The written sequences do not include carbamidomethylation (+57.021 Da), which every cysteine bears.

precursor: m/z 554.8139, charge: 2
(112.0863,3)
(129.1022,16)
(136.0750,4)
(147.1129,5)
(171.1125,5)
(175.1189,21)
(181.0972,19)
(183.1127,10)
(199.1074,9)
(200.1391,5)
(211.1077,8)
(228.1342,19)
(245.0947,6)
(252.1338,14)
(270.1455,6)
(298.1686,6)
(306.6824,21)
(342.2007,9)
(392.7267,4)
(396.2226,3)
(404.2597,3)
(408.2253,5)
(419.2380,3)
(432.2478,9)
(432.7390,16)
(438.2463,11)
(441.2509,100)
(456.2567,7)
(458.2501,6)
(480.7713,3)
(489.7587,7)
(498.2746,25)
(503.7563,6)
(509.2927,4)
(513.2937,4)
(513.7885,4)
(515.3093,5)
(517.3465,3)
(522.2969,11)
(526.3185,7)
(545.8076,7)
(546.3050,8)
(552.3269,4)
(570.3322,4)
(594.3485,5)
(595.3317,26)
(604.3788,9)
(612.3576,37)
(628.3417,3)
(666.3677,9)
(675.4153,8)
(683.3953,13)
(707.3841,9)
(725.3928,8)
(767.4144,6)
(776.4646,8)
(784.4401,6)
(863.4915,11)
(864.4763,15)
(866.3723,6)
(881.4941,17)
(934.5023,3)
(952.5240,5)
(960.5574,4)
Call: LNPTAPPSRR, probability 99%
PTMs: none | Molecular formula: C47H81N17O14 | Error: -1.5 ppm | Matched intensity: 74% | Cleavages seen: 7 of 9 | Observed mass: 1107.613 Da | Residues the ladder does not order: P7-R9
Annotation: {"112.0863": "imm R-NH3", "171.1125": "int PT-CO", "175.1189": "y1", "181.0972": "int PT-H2O", "199.1074": "int PT", "200.1391": "a2", "211.1077": "b2-NH3", "228.1342": "b2", "252.1338": "int PTA-H2O", "270.1455": "int PTA", "298.1686": "y5-NH3^2", "306.6824": "y5^2", "342.2007": "y6^2", "392.7267": "y7^2", "408.2253": "b4-H2O", "432.2478": "y8-H2O^2", "432.7390": "y8-NH3^2", "438.2463": "int PPSR", "441.2509": "y8^2", "489.7587": "y9-NH3^2", "498.2746": "y9^2", "515.3093": "y4", "545.8076": "prec-H2O^2", "546.3050": "prec-NH3^2", "594.3485": "y5-H2O", "595.3317": "y5-NH3", "612.3576": "y5", "666.3677": "y6-NH3", "683.3953": "y6", "767.4144": "y7-NH3", "784.4401": "y7", "863.4915": "y8-H2O", "864.4763": "y8-NH3", "881.4941": "y8", "934.5023": "b9"}

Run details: Sample conditions: run type: standard. Fragmentation was done with HCD. Origin: chemical peptide synthesis.